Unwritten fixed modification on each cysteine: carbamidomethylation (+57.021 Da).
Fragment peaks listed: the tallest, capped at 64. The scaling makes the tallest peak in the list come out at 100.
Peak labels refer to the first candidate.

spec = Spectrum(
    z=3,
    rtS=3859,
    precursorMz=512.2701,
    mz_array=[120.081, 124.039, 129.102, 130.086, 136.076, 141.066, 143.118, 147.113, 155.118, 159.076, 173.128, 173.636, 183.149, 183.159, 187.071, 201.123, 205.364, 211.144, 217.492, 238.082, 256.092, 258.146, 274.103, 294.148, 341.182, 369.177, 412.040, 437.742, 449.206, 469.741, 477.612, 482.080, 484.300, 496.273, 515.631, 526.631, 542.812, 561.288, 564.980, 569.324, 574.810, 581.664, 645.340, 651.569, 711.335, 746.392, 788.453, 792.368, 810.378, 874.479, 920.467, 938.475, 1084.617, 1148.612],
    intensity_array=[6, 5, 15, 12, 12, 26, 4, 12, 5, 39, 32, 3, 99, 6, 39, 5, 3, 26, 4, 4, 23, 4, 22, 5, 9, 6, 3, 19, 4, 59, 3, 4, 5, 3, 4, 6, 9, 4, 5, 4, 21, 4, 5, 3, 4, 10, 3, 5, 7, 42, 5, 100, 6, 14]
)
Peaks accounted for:
  147.11 y1
  294.15 y2
  938.48 y7
  469.74 y7++
  1148.61 y9
  574.81 y9++
  187.07 b2
  274.10 b3
  129.10 y1-H2O
  130.09 y1-NH3
  874.48 y7-CH4SO
  920.47 y7-H2O
  437.74 y7-CH4SO++
  1084.62 y9-CH4SO
  542.81 y9-CH4SO++
  256.09 b3-H2O
  369.18 b4-H2O
  159.08 a2
  173.13 int. SI-CO
  183.15 int. IP-CO
  201.12 int. SI
  211.14 int. IP
  792.37 int. PVRYEM[+15.9949]
  136.08 immonium Y
Ranked matches:
* GESIPIPVRYEM[+15.9949]K (very strong, 99%)
Elemental formula: C68H111N17O21S; Monoisotopic mass: 1533.7861 Da; Error: +1.5 ppm; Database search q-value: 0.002; From protein: Digestive cysteine proteinase 2 (LOC113494464, A0A7E5VJZ2); Organism: Trichoplusia ni; Precursor neutral mass: 1533.788 Da; Order not shown by the fragments: G1-E2, P5-I6, P7-E11

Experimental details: The sample originates from Trichoplusia ni. Sample details: strain: High Five cells; material: purified recombinant human UBR4/KCMF1/CALM1 complex with copurified insect proteins; extract: HisTrap affinity and size-exclusion purification. Peptides were produced with trypsin as the protease. Spectra were acquired by HCD fragmentation; the instrument was Orbitrap Exploris 480.